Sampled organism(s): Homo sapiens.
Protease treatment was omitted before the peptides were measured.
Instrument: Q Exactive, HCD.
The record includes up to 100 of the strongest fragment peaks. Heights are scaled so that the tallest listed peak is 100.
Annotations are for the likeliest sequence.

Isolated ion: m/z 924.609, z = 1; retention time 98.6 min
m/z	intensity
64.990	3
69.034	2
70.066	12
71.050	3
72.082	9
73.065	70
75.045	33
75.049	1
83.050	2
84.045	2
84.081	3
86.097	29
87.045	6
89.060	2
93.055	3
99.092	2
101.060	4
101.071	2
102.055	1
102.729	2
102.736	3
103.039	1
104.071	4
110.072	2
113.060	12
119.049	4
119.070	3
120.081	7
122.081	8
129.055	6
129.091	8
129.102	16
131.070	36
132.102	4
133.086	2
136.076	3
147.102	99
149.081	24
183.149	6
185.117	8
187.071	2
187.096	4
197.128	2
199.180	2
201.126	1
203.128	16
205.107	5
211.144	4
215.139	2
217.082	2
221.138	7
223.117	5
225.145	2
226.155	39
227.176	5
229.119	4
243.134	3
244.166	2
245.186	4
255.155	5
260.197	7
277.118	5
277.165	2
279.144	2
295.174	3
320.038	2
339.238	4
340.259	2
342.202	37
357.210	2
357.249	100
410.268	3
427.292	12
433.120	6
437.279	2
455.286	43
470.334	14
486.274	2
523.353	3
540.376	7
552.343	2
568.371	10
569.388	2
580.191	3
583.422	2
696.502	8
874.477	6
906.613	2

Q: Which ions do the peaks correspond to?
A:
y1+ +L: 132.102
y2+ +K: 260.197
y3+ +P: 357.249
y4+ +L: 470.334
y5+ +L: 583.422
y6+ +L: 696.502
b2+ +LD: 229.119
b3+ +L: 342.202
b4+ +L: 455.286
b5+ +L: 568.371
y3-H2O+: 339.238
b4-H2O+: 437.279
a2+: 201.126
a4+: 427.292
a5+: 540.376
internal-LLL: 340.259
imm P: 70.066
imm K-NH3: 84.081
imm L/I: 86.097

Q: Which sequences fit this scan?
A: {"LDLLLPKL": "very high"}